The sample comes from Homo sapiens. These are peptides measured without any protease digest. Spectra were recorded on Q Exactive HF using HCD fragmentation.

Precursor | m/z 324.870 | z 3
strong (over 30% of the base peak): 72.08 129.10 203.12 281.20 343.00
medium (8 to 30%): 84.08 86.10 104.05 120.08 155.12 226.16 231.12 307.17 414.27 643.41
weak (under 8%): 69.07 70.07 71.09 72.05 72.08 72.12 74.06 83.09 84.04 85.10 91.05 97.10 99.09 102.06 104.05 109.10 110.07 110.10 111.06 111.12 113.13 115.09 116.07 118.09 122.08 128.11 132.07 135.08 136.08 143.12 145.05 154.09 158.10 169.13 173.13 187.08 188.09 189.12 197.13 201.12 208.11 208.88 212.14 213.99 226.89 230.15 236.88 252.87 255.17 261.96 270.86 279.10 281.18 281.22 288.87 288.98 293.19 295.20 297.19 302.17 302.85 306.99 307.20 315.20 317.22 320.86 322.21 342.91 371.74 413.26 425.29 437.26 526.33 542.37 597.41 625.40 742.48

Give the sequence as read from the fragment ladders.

Neutral precursor mass: 971.588 Da, from m/z 324.870 at charge 3+.

Reading the y ions from the C-terminus, with water plus a proton (19.018) as the start:
y1 118.09: +99.07 = V
y2 189.12: +71.03 = A
y3 317.22: +128.10 = K
y4 414.27: +97.05 = P
y5 542.37: +128.10 = K
y6 643.41: +101.04 = T
y7 742.48: +99.07 = V
Delta mass, final y ion to intact peptide (MH+): 230.12 = a mass that would fit M + V

What the steps support is {230.12}VTKPKAV; they leave the rest open.

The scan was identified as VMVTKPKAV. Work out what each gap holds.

230.12 Da is VM, whose residues add up to 230.109.
The whole peptide comes to 971.584 Da, against 971.588 measured.

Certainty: 0.99
Fragment assignments:
* 118.09 = y1
* 189.12 = y2
* 317.22 = y3
* 414.27 = y4
* 542.37 = y5
* 643.41 = y6
* 322.21 = y6^2
* 742.48 = y7
* 371.74 = y7^2
* 437.26 = y8^2
* 231.12 = b2
* 625.40 = y6-H2O
* 203.12 = a2
* 173.13 = VT-CO internal
* 201.12 = VT internal
* 212.14 = TK-H2O internal
* 226.16 = KP internal
* 230.15 = TK internal
* 297.19 = PKA internal
* 425.29 = KPKA internal
* 70.07 = immonium P
* 72.08 = immonium V
* 74.06 = immonium T
* 84.08 = immonium K-NH3
* 104.05 = immonium M